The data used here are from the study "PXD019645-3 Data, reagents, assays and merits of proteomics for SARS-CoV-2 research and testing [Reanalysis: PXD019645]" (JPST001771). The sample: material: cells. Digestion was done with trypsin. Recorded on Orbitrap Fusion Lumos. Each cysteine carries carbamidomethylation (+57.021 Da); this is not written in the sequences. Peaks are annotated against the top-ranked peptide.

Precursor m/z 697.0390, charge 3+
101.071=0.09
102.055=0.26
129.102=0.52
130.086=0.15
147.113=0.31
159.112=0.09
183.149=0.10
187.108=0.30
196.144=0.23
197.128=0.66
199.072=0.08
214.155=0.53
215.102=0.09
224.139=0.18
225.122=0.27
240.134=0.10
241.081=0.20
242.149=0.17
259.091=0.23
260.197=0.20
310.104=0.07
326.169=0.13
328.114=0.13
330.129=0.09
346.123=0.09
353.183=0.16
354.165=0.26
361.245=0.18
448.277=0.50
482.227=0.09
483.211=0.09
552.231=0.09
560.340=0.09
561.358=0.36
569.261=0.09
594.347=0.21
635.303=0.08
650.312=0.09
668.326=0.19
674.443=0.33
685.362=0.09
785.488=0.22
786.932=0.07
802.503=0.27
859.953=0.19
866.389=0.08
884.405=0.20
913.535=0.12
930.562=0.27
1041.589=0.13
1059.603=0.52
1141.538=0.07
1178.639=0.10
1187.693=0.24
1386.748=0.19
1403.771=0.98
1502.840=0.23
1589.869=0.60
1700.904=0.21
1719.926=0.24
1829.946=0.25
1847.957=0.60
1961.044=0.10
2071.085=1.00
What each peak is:
y1: 147.113
y2: 260.197
y3: 361.245
y4: 448.277
y5: 561.358
y6: 674.443
y7: 802.503
y8: 930.562
y9: 1059.603
y10: 1187.693
y10++: 594.347
y12: 1403.771
y13: 1502.840
y14: 1589.869
y15++: 859.953
y16: 1847.957
y17: 1961.044
b2: 242.149
y1-H2O: 129.102
y1-NH3: 130.086
y8-NH3: 913.535
y9-H2O: 1041.589
y12-NH3: 1386.748
y14-NH3++: 786.932
y15-H2O: 1700.904
b2-H2O: 224.139
b2-NH3: 225.122
b3-H2O: 353.183
b3-NH3: 354.165
b4-H2O: 482.227
b4-NH3: 483.211
b5-H2O: 569.261
b6-H2O: 668.326
b8-H2O: 884.405
b10-H2O: 1141.538
b11-H2O++: 635.303
a1: 101.071
a2: 214.155
SV-CO internal: 159.112
SV internal: 187.108
EE-H2O internal: 241.081
EE internal: 259.091
EES-H2O internal: 328.114
EES internal: 346.123
imm E: 102.055
Potential peptides:
  QLEESVSEKEQQLLSTLK 0.99
Calculated mass: 2088.0950 Da
Bonds covered: 16 of 17
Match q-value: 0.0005
Order not fixed by the main ion series: S7-E8